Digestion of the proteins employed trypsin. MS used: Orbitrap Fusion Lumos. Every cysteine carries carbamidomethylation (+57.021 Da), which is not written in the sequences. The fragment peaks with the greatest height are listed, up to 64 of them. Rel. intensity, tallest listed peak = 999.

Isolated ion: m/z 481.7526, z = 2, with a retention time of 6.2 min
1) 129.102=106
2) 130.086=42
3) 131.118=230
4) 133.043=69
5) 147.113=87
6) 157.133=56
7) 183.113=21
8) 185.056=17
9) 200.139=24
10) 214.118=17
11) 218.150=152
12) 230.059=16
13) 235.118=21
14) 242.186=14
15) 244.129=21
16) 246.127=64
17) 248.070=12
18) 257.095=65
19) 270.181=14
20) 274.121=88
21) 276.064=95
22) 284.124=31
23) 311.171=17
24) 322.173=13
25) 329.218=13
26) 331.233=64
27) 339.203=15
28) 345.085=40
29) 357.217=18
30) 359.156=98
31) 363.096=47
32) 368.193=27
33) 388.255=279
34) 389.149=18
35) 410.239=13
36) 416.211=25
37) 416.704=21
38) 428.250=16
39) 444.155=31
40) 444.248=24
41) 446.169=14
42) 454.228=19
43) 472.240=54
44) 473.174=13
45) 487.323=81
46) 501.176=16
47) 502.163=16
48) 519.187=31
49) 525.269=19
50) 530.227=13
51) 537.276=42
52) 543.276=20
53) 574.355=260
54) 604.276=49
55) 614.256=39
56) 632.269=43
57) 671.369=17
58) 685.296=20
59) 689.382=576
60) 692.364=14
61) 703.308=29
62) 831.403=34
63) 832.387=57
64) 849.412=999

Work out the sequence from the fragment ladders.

The precursor appears at m/z 481.7526 with charge 2+; its neutral mass is 961.491 Da.

y ions, from the C-terminus, starting at water plus a proton (19.018):
y1 147.113: +128.095 = K
y2 218.150: +71.037 = A
y3 331.233: +113.083 = L/I
y4 388.255: +57.022 = G
y5 487.323: +99.068 = V
y6 574.355: +87.032 = S
y7 689.382: +115.027 = D
y8 849.412: +160.030 = C(+57.02)
Step from the final y ion to the whole peptide (MH+): 113.09 = L/I

The b ladder begins at 1.007 (a proton) and is read from the N-terminus:
b2 274.121: +273.114 = maybe C(+57.02) + L/I, or S + W; order not shown
b3 389.149: +115.028 = D
b ion 632.269: +243.120 = maybe D + K, or G + W, or R + S; order not shown
Last b ion to MH+ minus water: 312.22 = tentatively R + R

Peptide matched to the spectrum: ICDSVGLAK, computed mass 961.490 Da. The mass differences alone cannot distinguish L from I.

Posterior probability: 99%
Assigned peaks:
147.113  y(1)
218.150  y(2)
331.233  y(3)
388.255  y(4)
487.323  y(5)
574.355  y(6)
689.382  y(7)
849.412  y(8)
274.121  b(2)
389.149  b(3)
632.269  b(6)
129.102  y(1)-H2O
130.086  y(1)-NH3
200.139  y(2)-H2O
671.369  y(7)-H2O
831.403  y(8)-H2O
832.387  y(8)-NH3
614.256  b(6)-H2O
246.127  a(2)
604.276  a(6)
244.129  internal SVG
248.070  internal CD-CO
270.181  internal VGL
276.064  internal CD
345.085  internal CDS-H2O
359.156  internal DSVG
363.096  internal CDS
133.043  immonium C(cam)